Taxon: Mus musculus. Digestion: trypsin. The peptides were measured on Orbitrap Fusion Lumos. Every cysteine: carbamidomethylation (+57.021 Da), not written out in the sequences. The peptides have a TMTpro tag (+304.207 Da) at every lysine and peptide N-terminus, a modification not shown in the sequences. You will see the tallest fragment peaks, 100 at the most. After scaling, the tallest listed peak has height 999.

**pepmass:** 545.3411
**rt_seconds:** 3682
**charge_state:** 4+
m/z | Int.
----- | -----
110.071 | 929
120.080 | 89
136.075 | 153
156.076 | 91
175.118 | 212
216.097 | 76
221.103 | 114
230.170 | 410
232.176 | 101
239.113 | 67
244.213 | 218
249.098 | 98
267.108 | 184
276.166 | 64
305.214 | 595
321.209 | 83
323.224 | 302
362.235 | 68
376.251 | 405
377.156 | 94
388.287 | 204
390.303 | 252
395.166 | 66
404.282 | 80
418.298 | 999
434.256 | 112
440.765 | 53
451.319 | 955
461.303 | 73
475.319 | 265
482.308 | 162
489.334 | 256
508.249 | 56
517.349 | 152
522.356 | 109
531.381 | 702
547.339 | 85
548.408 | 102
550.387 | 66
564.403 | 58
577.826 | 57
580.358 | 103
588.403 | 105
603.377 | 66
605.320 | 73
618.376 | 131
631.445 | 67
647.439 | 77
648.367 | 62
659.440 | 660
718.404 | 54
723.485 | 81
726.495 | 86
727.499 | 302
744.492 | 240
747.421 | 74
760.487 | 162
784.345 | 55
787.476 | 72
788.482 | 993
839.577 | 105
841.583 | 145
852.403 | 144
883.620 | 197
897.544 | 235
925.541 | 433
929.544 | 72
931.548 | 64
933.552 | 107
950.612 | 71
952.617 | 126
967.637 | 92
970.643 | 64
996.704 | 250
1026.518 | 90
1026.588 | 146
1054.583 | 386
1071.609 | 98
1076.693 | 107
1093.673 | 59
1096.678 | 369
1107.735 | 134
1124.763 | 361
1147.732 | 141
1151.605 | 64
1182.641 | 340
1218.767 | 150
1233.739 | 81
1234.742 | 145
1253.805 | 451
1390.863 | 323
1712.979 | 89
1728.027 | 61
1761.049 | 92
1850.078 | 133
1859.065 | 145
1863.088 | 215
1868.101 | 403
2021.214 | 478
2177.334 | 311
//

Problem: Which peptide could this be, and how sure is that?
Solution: ILQEHEQIKK (0.99)

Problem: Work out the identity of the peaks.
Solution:
110.071	Imm-H
239.113	int. EH-CO
249.098	int. EH-H2O
267.108	int. EH
305.214	tag ion
377.156	int. QEH-H2O
390.303	a(1)
395.166	int. QEH
418.298	b(1)
451.319	y(1)
508.249	int. LQEH
531.381	b(2)
631.445	a(3)
648.367	b(8)(2+)
659.440	b(3)
760.487	a(4)
788.482	b(4)
883.620	y(2)
897.544	a(5)
925.541	b(5)
996.704	y(3)
1026.588	a(6)
1054.583	b(6)
1107.735	y(4)-NH3
1124.763	y(4)
1182.641	b(7)
1253.805	y(5)
1390.863	y(6)
1728.027	b(9)
1761.049	y(9)

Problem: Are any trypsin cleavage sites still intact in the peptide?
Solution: Uncut after K9; total 1.

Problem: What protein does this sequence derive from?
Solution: Eukaryotic translation initiation factor 3 subunit A (Eif3a, P23116), residues 624 to 633.

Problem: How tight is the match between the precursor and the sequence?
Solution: Taking 545.3411 as the calculated m/z, the error equals 0.0 ppm.